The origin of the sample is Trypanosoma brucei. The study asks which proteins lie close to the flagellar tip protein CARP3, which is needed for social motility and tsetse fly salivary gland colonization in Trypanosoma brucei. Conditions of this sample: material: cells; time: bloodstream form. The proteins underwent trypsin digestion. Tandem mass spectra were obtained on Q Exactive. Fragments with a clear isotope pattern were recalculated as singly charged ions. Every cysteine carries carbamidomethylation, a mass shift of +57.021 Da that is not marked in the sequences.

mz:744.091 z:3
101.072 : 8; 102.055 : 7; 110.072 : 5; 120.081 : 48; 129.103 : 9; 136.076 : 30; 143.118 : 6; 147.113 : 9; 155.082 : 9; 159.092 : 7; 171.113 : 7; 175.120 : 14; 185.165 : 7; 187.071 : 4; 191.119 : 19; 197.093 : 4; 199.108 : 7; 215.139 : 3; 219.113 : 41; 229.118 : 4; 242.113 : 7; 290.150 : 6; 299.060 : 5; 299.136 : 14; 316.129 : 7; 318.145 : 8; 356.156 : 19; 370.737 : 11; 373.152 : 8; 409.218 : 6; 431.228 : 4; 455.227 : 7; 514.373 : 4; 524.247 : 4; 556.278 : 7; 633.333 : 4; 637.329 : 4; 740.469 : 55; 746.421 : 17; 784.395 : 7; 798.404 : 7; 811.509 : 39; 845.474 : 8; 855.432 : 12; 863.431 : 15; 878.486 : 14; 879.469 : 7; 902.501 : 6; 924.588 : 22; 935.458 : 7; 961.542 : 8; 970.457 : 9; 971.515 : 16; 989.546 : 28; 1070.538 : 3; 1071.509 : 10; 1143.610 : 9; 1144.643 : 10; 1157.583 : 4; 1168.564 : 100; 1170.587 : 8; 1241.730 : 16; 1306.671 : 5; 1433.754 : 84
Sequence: RIFESIVGSPGYIAPEILLR [confident, 99%]
Mods: none
Chemical formula: C104H168N26O28
Intensity explained: 42%
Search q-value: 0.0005
Protein match: non-specific serine/threonine protein kinase (Tb07.10C21.210, Q582J2)
Protein positions: 294-313
Stretches of unproven order: R1-S5, P10-G11, P15-E16
Interpreted peaks:
- E immonium, 102.06
- F immonium, 120.08
- Y immonium, 136.08
- y1, 175.12
- internal-GSP, 242.11
- internal-GSPG, 299.14
- internal-PGY, 318.15
- y6 2+, 370.74
- internal-PGYI, 431.23
- y4, 514.37
- b5, 633.33
- y6, 740.47
- b6, 746.42
- y7, 811.51
- b7, 845.47
- b8, 902.50
- y8, 924.59
- a9, 961.54
- b9-H2O, 971.52
- b9, 989.55
- b11, 1143.61
- y11, 1241.73
- b12, 1306.67